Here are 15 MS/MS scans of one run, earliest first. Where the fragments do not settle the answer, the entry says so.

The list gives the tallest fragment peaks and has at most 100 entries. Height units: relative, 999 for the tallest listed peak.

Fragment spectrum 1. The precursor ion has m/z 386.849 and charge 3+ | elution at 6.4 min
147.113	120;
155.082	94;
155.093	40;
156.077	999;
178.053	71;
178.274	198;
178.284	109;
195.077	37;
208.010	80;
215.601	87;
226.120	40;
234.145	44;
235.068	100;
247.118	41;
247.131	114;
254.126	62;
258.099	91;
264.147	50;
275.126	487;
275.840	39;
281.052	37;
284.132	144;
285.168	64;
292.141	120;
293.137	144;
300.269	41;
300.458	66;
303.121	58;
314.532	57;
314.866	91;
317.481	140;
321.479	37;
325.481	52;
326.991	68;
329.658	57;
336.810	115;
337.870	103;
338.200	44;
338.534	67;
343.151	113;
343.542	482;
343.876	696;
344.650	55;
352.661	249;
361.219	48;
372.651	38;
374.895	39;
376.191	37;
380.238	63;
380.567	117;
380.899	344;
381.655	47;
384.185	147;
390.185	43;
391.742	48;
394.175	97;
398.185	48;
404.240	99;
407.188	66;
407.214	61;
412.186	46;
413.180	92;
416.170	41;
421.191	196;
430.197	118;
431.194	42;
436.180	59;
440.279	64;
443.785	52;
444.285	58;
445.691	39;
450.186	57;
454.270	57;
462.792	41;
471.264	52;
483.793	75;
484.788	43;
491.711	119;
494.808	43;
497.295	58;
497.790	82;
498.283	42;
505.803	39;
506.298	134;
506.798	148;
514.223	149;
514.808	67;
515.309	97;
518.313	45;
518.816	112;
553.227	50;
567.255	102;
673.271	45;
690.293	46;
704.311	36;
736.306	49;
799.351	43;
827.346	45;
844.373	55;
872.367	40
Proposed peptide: no confident match
Neutral mass: 1157.525 Da

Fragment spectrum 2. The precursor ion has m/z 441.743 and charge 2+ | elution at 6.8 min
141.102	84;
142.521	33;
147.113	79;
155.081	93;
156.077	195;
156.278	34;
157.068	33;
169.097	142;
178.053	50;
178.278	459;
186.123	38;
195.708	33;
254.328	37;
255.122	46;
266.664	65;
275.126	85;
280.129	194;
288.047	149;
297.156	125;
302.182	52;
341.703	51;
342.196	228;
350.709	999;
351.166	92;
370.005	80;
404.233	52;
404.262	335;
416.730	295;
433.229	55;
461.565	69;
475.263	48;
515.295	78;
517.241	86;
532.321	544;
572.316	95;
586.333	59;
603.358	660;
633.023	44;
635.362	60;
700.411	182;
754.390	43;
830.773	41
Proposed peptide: no reliable match
Neutral mass: 881.471 Da

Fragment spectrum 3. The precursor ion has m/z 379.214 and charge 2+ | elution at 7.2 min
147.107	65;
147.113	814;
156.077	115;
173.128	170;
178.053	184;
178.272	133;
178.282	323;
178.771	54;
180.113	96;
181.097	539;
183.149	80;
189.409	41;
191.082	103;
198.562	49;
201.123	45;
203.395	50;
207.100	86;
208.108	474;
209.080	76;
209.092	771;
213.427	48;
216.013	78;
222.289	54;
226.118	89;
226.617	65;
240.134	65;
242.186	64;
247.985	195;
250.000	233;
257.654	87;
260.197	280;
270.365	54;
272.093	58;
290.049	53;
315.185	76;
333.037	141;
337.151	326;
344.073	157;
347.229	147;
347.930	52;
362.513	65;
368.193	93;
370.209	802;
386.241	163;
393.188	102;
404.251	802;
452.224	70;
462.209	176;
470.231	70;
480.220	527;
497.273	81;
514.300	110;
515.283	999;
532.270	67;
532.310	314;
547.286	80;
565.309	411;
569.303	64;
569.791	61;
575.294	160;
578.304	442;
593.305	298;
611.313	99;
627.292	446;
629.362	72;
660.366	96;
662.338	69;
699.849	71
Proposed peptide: QPQGSLK [fairly confident, 90%]
Modifications: none | Calculated monoisotopic mass: 756.4130 Da | Share of listed intensity explained: 57% | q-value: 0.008 | Protein match: 5'-3' DNA helicase ZGRF1 (ZGRF1, Q86YA3) | Residues: 282-288 | Neutral mass: 756.413 Da
Fragment ions: 147.113 -> y1 | 260.197 -> y2 | 347.229 -> y3 | 404.251 -> y4 | 532.310 -> y5 | 629.362 -> y6 | 315.185 -> y6++ | 226.118 -> b2 | 611.313 -> b6 | 242.186 -> y2-H2O | 386.241 -> y4-H2O | 514.300 -> y5-H2O | 515.283 -> y5-NH3 | 257.654 -> y5-H2O++ | 208.108 -> b2-H2O | 209.092 -> b2-NH3 | 337.151 -> b3-NH3 | 393.188 -> b4-H2O | 480.220 -> b5-H2O | 593.305 -> b6-H2O | 370.209 -> prec-H2O++ | 173.128 -> internal SL-CO | 201.123 -> internal SL

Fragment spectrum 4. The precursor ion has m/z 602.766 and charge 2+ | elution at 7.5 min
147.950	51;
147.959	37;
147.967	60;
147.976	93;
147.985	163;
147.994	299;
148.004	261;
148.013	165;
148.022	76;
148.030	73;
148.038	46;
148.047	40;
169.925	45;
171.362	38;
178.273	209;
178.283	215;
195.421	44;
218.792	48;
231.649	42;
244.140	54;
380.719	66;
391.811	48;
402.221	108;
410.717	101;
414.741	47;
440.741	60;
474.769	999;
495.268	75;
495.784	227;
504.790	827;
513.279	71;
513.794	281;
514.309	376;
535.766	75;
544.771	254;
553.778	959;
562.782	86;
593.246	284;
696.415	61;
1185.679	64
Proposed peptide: FPHIC[Carbamidomethyl]GEC[Carbamidomethyl]GK [doubtful, 35%]; or other [leaning, 65%]
Neutral mass: 1203.517 Da
Fragment ions: 495.268 -> b4

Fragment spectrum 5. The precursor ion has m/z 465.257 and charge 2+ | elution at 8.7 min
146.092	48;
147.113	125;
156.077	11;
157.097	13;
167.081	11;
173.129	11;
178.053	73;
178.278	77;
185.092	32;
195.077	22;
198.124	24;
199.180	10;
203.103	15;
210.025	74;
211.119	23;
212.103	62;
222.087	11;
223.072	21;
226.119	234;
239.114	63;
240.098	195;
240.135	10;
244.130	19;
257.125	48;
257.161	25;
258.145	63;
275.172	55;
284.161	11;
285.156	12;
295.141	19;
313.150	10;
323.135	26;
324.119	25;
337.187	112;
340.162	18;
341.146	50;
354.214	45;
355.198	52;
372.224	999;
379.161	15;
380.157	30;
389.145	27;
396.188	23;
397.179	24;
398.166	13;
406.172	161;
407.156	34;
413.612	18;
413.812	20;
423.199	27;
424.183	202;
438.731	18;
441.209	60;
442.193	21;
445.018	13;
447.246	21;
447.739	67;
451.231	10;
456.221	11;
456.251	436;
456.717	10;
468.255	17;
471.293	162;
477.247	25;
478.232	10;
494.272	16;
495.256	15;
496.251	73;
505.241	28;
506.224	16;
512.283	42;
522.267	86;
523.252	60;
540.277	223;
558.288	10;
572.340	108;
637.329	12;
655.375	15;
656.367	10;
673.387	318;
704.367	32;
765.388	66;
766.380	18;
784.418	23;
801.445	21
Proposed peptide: QQTTVPQK [fairly confident, 90%]
Modifications: none | Calculated monoisotopic mass: 928.4978 Da | Share of listed intensity explained: 65% | Neutral mass: 928.499 Da
Fragment ions: 147.113 -> y1 | 275.172 -> y2 | 372.224 -> y3 | 471.293 -> y4 | 572.340 -> y5 | 673.387 -> y6 | 801.445 -> y7 | 257.125 -> b2 | 558.288 -> b5 | 257.161 -> y2-H2O | 258.145 -> y2-NH3 | 354.214 -> y3-H2O | 355.198 -> y3-NH3 | 655.375 -> y6-H2O | 656.367 -> y6-NH3 | 784.418 -> y7-NH3 | 239.114 -> b2-H2O | 240.098 -> b2-NH3 | 340.162 -> b3-H2O | 341.146 -> b3-NH3 | 441.209 -> b4-H2O | 442.193 -> b4-NH3 | 540.277 -> b5-H2O | 637.329 -> b6-H2O | 765.388 -> b7-H2O | 766.380 -> b7-NH3 | 456.251 -> prec-H2O++ | 185.092 -> internal TT-H2O | 198.124 -> internal PQ-CO | 203.103 -> internal TT | 226.119 -> internal PQ

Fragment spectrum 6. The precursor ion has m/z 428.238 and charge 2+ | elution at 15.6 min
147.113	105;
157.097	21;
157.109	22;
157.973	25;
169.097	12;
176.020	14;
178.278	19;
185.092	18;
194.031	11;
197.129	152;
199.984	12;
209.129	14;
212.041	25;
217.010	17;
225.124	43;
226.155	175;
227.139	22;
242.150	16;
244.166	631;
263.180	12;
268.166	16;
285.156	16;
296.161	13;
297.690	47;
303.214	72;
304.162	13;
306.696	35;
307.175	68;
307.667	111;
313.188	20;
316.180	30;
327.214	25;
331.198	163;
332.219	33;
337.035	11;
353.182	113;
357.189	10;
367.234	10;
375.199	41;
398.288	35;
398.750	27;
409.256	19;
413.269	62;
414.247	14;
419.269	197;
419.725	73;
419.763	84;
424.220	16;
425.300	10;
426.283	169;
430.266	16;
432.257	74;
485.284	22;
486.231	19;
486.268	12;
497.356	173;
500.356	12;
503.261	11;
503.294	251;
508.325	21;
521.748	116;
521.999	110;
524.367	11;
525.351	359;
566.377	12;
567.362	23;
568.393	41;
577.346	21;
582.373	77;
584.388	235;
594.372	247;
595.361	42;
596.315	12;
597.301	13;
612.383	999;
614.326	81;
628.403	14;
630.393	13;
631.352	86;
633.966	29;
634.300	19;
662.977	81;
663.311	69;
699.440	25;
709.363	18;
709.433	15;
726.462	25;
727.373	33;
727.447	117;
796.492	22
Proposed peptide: [Gln->pyro-Glu]-QLQAERK [leaning, 70%]; or other [doubtful, 30%]
Neutral mass: 854.461 Da
Fragment ions: 147.113 -> y1 | 303.214 -> y2 | 432.257 -> y3 | 503.294 -> y4 | 631.352 -> y5 | 316.180 -> y5++ | 225.124 -> b2 | 353.182 -> b3 | 424.220 -> b4 | 709.363 -> b6 | 414.247 -> y3-H2O | 485.284 -> y4-H2O | 486.268 -> y4-NH3 | 614.326 -> y5-NH3 | 307.175 -> y5-H2O++ | 307.667 -> y5-NH3++ | 197.129 -> a2 | 419.725 -> prec-NH3++ | 313.188 -> internal LQA | 357.189 -> internal AER
Probable co-eluting peptide: RAVVVSPK (2+, m/z 428.27): 244.166 -> y2 | 327.214 -> b3 | 331.198 -> y3 | 426.283 -> b4 | 430.266 -> y4 | 525.351 -> b5 | 612.383 -> b6 | 628.403 -> y6 | 699.440 -> y7 | 709.433 -> b7

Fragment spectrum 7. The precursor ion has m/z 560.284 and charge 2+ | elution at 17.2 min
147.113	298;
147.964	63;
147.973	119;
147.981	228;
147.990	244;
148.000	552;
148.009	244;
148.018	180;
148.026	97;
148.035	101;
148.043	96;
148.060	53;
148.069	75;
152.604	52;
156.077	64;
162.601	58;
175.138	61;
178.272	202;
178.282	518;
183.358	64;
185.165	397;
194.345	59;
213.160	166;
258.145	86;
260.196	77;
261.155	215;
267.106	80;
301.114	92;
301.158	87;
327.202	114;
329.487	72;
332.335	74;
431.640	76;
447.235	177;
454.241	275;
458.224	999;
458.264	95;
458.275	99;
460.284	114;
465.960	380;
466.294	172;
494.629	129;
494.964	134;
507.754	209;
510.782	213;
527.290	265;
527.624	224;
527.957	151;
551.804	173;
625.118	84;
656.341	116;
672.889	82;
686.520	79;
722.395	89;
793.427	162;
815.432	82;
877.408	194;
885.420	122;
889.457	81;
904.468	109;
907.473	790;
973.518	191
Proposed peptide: no reliable match
Neutral mass: 1118.553 Da

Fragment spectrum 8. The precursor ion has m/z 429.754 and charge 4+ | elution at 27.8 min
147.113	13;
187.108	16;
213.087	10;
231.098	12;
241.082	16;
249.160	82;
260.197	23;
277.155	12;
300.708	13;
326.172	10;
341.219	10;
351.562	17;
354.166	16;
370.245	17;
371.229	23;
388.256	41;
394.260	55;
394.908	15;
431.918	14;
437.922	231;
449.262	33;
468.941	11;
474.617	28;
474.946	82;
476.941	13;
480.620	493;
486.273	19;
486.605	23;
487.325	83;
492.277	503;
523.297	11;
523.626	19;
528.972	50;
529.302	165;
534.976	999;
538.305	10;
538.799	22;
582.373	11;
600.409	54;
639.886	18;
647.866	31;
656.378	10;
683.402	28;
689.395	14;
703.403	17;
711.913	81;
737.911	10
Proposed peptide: no peptide assigned
Neutral mass: 1714.987 Da

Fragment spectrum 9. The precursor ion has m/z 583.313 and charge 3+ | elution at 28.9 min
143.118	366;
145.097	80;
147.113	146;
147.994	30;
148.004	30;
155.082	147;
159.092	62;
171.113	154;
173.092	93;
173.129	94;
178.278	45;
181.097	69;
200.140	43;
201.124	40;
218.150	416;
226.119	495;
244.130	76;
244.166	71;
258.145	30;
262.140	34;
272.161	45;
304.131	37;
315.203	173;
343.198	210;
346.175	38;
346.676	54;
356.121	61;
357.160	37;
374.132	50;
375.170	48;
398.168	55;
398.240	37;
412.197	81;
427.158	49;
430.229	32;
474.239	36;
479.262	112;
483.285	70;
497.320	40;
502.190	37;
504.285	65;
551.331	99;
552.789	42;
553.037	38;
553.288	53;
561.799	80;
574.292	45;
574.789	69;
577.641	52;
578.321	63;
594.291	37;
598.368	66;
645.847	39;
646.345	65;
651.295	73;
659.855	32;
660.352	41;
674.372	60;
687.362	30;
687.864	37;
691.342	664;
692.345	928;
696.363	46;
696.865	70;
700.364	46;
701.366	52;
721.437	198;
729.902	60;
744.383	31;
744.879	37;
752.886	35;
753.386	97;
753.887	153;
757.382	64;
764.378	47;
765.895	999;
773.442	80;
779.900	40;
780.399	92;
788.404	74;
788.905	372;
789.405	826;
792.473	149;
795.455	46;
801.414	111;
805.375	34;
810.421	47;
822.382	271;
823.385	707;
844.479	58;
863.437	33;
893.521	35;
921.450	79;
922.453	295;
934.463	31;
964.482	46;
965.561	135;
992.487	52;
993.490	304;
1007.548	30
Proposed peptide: no confident match
Neutral mass: 1746.917 Da
Some peaks fit a peptide that may have been co-isolated: ATAVMPDGQFK (2+, m/z 582.79): 147.113 -> y1 | 173.092 -> b2 | 244.130 -> b3 | 343.198 -> b4 | 474.239 -> b5 | 479.262 -> y4 | 594.291 -> y5 | 691.342 -> y6 | 822.382 -> y7 | 921.450 -> y8 | 992.487 -> y9

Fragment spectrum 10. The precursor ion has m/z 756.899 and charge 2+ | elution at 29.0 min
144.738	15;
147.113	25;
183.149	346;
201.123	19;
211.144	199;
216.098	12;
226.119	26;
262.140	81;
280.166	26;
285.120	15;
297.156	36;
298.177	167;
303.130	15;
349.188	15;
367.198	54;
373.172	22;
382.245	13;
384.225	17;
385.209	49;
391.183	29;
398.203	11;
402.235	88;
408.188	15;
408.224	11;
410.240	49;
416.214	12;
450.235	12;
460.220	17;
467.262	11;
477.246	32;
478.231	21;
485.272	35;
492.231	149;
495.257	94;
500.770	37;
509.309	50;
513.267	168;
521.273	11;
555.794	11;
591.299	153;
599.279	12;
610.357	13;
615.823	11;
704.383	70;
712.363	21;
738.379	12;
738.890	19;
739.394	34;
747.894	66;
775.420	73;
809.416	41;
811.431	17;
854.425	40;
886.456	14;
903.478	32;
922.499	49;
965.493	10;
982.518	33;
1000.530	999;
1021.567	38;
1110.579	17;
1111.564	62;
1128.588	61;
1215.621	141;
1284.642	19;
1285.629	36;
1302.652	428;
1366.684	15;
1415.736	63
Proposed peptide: no peptide assigned
Neutral mass: 1511.783 Da

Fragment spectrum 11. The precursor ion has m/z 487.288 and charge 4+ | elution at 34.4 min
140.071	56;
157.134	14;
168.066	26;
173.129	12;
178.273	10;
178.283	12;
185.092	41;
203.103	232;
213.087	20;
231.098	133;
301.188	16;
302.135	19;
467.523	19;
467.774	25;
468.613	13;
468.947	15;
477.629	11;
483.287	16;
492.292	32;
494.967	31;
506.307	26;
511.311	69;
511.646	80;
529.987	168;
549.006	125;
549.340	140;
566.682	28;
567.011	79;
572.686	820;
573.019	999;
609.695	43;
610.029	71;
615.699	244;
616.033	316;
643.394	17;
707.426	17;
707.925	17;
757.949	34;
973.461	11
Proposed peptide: TEALTQAFRRSIGVRIK [leaning, 65%]; or other [doubtful, 35%]
Neutral mass: 1945.123 Da
Fragment ions: 477.629 -> y12+++ | 511.311 -> y13+++ | 549.006 -> y14+++ | 572.686 -> y15+++ | 615.699 -> y16+++ | 231.098 -> b2 | 302.135 -> b3 | 643.394 -> y11-NH3++ | 707.426 -> y12-NH3++ | 757.949 -> y13-NH3++ | 213.087 -> b2-H2O | 203.103 -> a2 | 511.646 -> y13+++ iso1 | 549.340 -> y14+++ iso1 | 573.019 -> y15+++ iso1 | 616.033 -> y16+++ iso1 | 707.925 -> y12-NH3++ iso1

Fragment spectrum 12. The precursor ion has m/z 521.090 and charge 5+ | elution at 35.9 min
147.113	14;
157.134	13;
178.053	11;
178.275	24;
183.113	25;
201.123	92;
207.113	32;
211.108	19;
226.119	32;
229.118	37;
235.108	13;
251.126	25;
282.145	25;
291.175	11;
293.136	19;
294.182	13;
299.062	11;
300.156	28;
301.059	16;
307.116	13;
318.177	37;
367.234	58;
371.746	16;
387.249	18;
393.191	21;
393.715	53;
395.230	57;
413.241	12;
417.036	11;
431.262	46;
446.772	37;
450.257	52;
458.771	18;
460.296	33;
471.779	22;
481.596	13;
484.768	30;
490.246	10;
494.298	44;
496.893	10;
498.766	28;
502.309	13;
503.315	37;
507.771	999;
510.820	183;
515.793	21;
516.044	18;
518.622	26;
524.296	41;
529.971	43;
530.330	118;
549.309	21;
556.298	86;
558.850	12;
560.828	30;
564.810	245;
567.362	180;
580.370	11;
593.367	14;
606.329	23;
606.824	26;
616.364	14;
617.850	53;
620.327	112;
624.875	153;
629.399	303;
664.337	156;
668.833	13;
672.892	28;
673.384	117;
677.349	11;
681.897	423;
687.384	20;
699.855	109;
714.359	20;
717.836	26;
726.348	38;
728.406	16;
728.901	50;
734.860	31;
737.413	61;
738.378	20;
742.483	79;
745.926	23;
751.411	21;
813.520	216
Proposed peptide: unassigned
Neutral mass: 2600.414 Da

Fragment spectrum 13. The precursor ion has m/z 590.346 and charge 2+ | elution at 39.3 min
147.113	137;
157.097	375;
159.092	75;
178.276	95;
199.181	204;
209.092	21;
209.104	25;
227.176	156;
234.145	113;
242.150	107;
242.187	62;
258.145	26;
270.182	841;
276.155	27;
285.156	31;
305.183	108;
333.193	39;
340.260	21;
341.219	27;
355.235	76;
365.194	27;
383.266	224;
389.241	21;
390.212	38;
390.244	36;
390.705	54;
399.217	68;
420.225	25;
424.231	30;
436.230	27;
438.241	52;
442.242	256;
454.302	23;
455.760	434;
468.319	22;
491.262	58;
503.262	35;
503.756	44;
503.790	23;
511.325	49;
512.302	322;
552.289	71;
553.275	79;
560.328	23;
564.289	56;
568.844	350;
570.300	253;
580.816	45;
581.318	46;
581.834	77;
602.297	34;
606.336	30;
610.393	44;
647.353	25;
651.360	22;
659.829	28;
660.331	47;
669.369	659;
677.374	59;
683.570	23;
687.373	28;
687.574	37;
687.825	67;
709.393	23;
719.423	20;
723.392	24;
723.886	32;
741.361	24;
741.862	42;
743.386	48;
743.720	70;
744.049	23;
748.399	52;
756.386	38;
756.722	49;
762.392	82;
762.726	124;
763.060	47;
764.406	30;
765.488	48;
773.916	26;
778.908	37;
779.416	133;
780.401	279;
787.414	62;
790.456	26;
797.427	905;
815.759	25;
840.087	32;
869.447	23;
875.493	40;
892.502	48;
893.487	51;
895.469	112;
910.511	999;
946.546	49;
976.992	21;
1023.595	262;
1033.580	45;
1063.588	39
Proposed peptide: unknown
Neutral mass: 1178.677 Da

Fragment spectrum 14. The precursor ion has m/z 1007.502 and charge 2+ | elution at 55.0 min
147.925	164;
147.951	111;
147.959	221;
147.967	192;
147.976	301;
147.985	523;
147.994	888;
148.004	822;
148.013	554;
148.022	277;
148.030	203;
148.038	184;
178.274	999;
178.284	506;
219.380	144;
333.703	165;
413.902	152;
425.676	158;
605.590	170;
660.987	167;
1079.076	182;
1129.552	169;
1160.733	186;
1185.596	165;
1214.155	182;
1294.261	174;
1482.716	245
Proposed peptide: no peptide assigned
Neutral mass: 2012.989 Da

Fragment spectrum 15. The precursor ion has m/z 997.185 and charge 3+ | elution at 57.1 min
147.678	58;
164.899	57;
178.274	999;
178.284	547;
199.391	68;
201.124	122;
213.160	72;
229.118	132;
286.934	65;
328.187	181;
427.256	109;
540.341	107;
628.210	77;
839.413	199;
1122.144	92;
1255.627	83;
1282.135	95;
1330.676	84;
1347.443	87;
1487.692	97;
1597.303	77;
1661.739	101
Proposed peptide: unknown
Neutral mass: 2988.533 Da

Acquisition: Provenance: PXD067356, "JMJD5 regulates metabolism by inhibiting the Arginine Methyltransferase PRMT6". Organisms in this study: Homo sapiens and Mus musculus. The study asks how the dioxygenase JMJD5 acts on its targets and identifies arginine hydroxylation of ISY1, which then inhibits PRMT6. These runs analyse ISY1 in the presence of wild-type or catalytically dead JMJD5, in triplicate, presumably to detect the JMJD5-dependent hydroxylation. The sample: genotype: JMJD5 wild type. The enzyme used for digestion was trypsin. Acquisition: HCD on Orbitrap Fusion Lumos.